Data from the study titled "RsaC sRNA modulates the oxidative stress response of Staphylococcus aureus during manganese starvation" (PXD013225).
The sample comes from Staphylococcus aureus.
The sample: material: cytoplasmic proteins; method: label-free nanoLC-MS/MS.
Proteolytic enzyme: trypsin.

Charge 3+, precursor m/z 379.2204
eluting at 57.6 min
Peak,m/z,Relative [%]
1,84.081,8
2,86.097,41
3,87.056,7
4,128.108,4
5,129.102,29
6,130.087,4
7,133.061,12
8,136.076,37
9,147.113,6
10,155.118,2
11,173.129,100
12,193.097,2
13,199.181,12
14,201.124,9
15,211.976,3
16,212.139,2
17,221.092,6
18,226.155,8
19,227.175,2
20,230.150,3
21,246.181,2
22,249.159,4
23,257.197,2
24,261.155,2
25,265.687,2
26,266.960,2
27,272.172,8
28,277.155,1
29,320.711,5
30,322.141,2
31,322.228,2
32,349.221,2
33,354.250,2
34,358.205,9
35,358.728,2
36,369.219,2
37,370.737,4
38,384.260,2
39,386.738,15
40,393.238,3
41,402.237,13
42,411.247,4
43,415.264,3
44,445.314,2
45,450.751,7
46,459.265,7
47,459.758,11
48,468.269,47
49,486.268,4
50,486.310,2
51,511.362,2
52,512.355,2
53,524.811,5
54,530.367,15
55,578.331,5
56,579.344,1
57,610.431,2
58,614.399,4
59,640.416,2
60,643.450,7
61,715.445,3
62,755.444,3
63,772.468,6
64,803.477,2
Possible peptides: {"SLYGTKKPKN": "99%"}
Mods: none | Molecular formula: C51H86N14O15 | Calculated mass: 1134.6397 Da | Matched intensity: 69% | Cleavages seen: 8 of 9 | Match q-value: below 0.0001 | Order not fixed by the main ion series: none
Fragment assignments:
173.129,a2
468.269,y8 2+
86.097,Imm-L/I
136.076,Imm-Y
386.738,y7 2+
133.061,y1
459.758,y8-NH3 2+
201.124,b2
358.205,y3
226.155,int. KP
84.081,Imm-K-NH3
459.265,y8-H2O 2+
87.056,Imm-N
772.468,y7
221.092,int. YG
524.811,y9 2+
249.159,int. LY-CO
614.399,y5
755.444,y7-NH3
415.264,int. GTKK
230.150,int. TK
715.445,y6
212.139,int. TK-H2O
261.155,y2
193.097,int. YG-CO
322.141,int. YGT
354.250,int. KKP
257.197,int. KK
349.221,y6-H2O 2+
277.155,int. LY